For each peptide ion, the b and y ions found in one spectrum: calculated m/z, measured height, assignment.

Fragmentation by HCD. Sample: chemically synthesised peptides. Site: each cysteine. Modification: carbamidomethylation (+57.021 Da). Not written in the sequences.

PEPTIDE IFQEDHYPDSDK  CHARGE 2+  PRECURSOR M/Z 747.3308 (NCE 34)
147.113 ... 24 y1
261.160 ... 16 b2
262.140 ... 14 y2
349.172 ... 50 y3
389.218 ... 9 b3
431.190 ... 3 y7++
464.199 ... 11 y4
553.225 ... 5 y9++
561.251 ... 100 y5
617.255 ... 9 y10++
633.288 ... 4 b5
674.278 ... 3 b11++
690.789 ... 41 y11++
724.315 ... 35 y6
770.347 ... 15 b6
861.374 ... 27 y7
933.410 ... 18 b7
976.401 ... 16 y8
1105.443 ... 23 y9
1145.490 ... 6 b9
1233.502 ... 11 y10
1347.549 ... 5 b11
1380.570 ... 7 y11

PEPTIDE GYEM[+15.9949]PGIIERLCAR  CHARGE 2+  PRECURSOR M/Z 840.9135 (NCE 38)
175.119 ... 59 y1
221.092 ... 100 b2
246.156 ... 7 y2
350.135 ... 56 b3
406.187 ... 9 y3
515.795 ... 6 y8++
519.271 ... 21 y4
592.832 ... 74 y10++
666.350 ... 5 y11++
675.372 ... 9 y5
917.499 ... 6 y7
1184.657 ... 21 y10
1460.735 ... 9 y12

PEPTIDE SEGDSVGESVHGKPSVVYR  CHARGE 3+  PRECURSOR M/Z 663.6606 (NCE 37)
175.119 ... 19 y1
217.082 ... 62 b2
274.103 ... 18 b3
338.182 ... 7 y2
360.706 ... 4 y6++
389.130 ... 7 b4
437.251 ... 6 y3
476.162 ... 3 b5
521.793 ... 45 y9++
536.319 ... 3 y4
571.327 ... 3 y10++
575.231 ... 1 b6
614.844 ... 16 y11++
623.351 ... 5 y5
632.252 ... 2 b7
679.365 ... 7 y12++
707.875 ... 57 y13++
720.404 ... 100 y6
757.410 ... 18 y14++
800.926 ... 26 y15++
848.499 ... 17 y7
858.439 ... 6 y16++
886.950 ... 33 y17++
905.520 ... 82 y8
951.471 ... 2 y18++
1042.579 ... 52 y9
1141.648 ... 7 y10
1228.680 ... 9 y11
1357.722 ... 2 y12
1414.744 ... 8 y13

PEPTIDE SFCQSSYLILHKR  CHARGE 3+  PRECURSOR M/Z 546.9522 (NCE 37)
175.119 ... 46 y1
220.640 ... 8 y3++
235.108 ... 19 b2
277.182 ... 5 y4++
303.214 ... 24 y2
333.724 ... 6 y5++
390.266 ... 10 y6++
395.138 ... 5 b3
440.273 ... 62 y3
471.798 ... 8 y7++
515.314 ... 7 y8++
553.357 ... 100 y4
558.830 ... 18 y9++
622.859 ... 5 y10++
666.441 ... 78 y5
702.874 ... 11 y11++
779.525 ... 54 y6
942.588 ... 27 y7
1029.620 ... 29 y8
1116.652 ... 48 y9
1244.711 ... 2 y10

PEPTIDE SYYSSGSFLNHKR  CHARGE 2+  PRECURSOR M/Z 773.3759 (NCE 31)
175.119 ... 29 y1
251.103 ... 89 b2
303.214 ... 17 y2
414.166 ... 24 b3
440.273 ... 18 y3
451.254 ... 2 y7++
479.764 ... 8 y8++
501.198 ... 7 b4
523.281 ... 17 y9++
554.316 ... 28 y4
566.797 ... 44 y10++
648.328 ... 91 y11++
667.400 ... 27 y5
729.860 ... 11 y12++
814.468 ... 22 y6
901.500 ... 20 y7
958.522 ... 61 y8
1045.554 ... 64 y9
1132.586 ... 100 y10
1243.538 ... 3 b11
1295.649 ... 51 y11
1371.633 ... 8 b12

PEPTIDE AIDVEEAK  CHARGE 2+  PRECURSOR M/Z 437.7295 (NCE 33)
147.113 ... 19 y1
185.128 ... 21 b2
218.150 ... 53 y2
300.155 ... 8 b3
347.193 ... 14 y3
476.235 ... 22 y4
528.266 ... 2 b5
575.304 ... 43 y5
690.330 ... 100 y6
803.415 ... 9 y7

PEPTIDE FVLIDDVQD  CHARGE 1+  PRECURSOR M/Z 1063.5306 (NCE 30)
247.144 ... 100 b2
262.103 ... 20 y2
360.228 ... 100 b3
361.172 ... 4 y3
473.312 ... 10 b4
588.339 ... 10 b5
703.366 ... 27 b6
704.310 ... 3 y6
802.435 ... 5 b7

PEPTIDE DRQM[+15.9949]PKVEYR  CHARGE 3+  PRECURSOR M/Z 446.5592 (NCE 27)
175.119 ... 16 y1
272.135 ... 5 b2
274.118 ... 16 b4++
283.650 ... 11 y4++
338.182 ... 89 y2
386.692 ... 11 b6++
396.224 ... 32 y6++
400.194 ... 37 b3
436.226 ... 21 b7++
467.225 ... 68 y3
500.748 ... 42 b8++
547.229 ... 53 b4
566.293 ... 100 y4
694.388 ... 11 y5
791.441 ... 11 y6

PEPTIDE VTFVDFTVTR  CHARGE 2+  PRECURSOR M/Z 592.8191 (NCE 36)
175.119 ... 20 y1
201.123 ... 24 b2
276.167 ... 7 y2
348.192 ... 4 b3
375.235 ... 7 y3
476.283 ... 16 y4
562.287 ... 1 b5
623.351 ... 68 y5
738.378 ... 100 y6
837.446 ... 62 y7
984.515 ... 64 y8
1085.563 ... 17 y9

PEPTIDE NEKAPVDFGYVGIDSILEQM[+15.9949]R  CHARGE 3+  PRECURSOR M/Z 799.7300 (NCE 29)
175.119 ... 10 y1
244.093 ... 11 b2
322.154 ... 10 y2
372.188 ... 7 b3
443.225 ... 24 b4
450.213 ... 27 y3
451.224 ... 7 b8++
479.735 ... 28 b9++
504.245 ... 3 y8++
540.278 ... 4 b5
561.267 ... 33 b10++
579.255 ... 68 y4
610.801 ... 10 b11++
638.832 ... 9 y11++
639.312 ... 26 b12++
692.340 ... 100 y5
695.854 ... 5 b13++
753.367 ... 6 b14++
754.373 ... 17 b7
796.883 ... 3 b15++
805.424 ... 23 y6
822.409 ... 3 y14++
892.456 ... 46 y7
901.441 ... 11 b8
958.463 ... 86 b9
1007.483 ... 85 y8
1077.549 ... 4 y19++
1120.567 ... 17 y9
1121.526 ... 58 b10
1177.588 ... 94 y10
1220.595 ... 17 b11
1276.657 ... 16 y11
1277.616 ... 27 b12
1390.700 ... 3 b13

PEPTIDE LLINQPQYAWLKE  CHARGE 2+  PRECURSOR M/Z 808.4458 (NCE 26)
148.060 ... 5 y1
227.175 ... 52 b2
276.155 ... 30 y2
340.259 ... 16 b3
389.239 ... 23 y3
405.213 ... 10 y6++
575.319 ... 17 y4
582.361 ... 19 b5
646.356 ... 20 y5
695.362 ... 17 y11++
751.904 ... 13 y12++
1034.531 ... 100 y8
1276.632 ... 26 y10
1340.736 ... 11 b11
1389.716 ... 10 y11

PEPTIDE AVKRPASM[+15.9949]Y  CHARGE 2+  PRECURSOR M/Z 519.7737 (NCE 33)
171.113 ... 33 b2
182.081 ... 32 y1
329.117 ... 17 y2
355.719 ... 6 b7++
416.149 ... 10 y3
429.237 ... 36 b8++
434.721 ... 39 y7++
455.309 ... 41 b4
484.255 ... 22 y8++
552.362 ... 2 b5
584.238 ... 28 y5
623.399 ... 33 b6
710.431 ... 24 b7
740.340 ... 35 y6
857.466 ... 22 b8
868.435 ... 100 y7
967.503 ... 3 y8

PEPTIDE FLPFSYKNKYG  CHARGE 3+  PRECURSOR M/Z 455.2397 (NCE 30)
239.103 ... 17 y2
261.160 ... 15 b2
367.198 ... 5 y3
430.219 ... 7 y7++
481.241 ... 8 y4
503.753 ... 19 y8++
552.280 ... 100 y9++
608.822 ... 4 y10++
609.336 ... 10 y5
772.399 ... 7 y6
859.431 ... 30 y7
1006.499 ... 13 y8